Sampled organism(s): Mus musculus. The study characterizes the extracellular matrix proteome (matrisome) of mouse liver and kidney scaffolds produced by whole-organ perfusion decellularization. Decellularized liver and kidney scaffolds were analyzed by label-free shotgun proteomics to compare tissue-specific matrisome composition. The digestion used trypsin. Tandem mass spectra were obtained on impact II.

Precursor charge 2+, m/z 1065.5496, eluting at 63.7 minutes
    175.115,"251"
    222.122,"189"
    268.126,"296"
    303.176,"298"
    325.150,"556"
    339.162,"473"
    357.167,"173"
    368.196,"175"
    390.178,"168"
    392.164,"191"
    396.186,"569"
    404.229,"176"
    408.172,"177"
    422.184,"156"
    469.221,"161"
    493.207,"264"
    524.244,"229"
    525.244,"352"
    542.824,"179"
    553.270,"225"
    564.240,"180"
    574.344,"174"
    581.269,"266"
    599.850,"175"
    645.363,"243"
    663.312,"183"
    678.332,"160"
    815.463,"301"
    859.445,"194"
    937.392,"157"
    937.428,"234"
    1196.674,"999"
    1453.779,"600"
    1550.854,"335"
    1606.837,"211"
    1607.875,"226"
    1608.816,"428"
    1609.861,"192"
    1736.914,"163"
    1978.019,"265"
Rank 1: GPP(+15.99)GAQGPP(+15.99)GSP(+15.99)GPLGIAGLTGAR
How sure: 0.30
Other contenders: -
Marked peaks:
m/z 175.115: y1
m/z 268.126: b3
m/z 303.176: y3
m/z 325.150: b4
m/z 339.162: int. PP(+15.99)GA
m/z 396.186: b5
m/z 404.229: y4
m/z 524.244: b6
m/z 553.270: a7
m/z 564.240: b7-NH3
m/z 581.269: b7
m/z 645.363: y7
m/z 678.332: b8
m/z 815.463: y9
m/z 859.445: y19-NH3²⁺
m/z 1606.837: y18